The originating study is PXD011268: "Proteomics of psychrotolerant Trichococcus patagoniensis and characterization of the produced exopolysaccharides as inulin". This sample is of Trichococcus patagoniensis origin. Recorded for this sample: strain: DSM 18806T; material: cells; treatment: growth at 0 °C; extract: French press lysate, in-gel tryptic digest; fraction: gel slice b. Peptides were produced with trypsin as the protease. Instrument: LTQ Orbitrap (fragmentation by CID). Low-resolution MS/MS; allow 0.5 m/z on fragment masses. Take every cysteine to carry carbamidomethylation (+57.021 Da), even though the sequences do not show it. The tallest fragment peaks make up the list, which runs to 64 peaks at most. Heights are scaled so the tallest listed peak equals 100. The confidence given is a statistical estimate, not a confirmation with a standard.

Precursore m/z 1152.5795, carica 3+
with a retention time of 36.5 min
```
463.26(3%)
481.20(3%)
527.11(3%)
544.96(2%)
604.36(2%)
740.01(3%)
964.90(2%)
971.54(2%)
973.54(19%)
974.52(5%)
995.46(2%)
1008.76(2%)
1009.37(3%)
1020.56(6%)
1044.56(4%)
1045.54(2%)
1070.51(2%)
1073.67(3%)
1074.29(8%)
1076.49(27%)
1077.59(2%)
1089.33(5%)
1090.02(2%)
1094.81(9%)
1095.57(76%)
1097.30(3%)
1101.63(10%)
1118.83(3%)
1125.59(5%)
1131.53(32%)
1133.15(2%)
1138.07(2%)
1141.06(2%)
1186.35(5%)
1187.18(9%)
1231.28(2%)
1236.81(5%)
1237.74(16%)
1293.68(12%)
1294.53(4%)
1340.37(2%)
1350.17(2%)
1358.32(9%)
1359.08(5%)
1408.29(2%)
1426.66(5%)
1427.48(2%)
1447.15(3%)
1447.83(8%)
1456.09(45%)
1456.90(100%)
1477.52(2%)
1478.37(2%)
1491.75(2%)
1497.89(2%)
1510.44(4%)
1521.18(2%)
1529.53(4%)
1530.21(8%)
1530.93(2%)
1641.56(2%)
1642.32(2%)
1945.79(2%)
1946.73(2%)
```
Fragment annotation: 604.36 is y5, 995.46 is y8, 1945.79 is y17, 973.54 is y17++, 1044.56 is y19++, 1101.63 is y20++, 1293.68 is y24++, 1358.32 is y25++, 1456.09 is y27++, 1095.57 is y31+++, 1231.28 is b25++, 1426.66 is b28++, 1641.56 is b32++, 1076.49 is y9-H2O or y30+++, 1094.81 is b32+++ or y9, 1946.73 is y17 isotope
Top hit: TAGPAM[+15.9949]PVEITGLNAAPQAGDHFVVFEDEKTAR
Probability correct: 99%
Calculated monoisotopic mass: 3454.6827 Da; Matched intensity: 43%; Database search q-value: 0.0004; From protein: Translation initiation factor IF-2 (infB, A0A2T5IKA0); Measured neutral mass: 3454.717 Da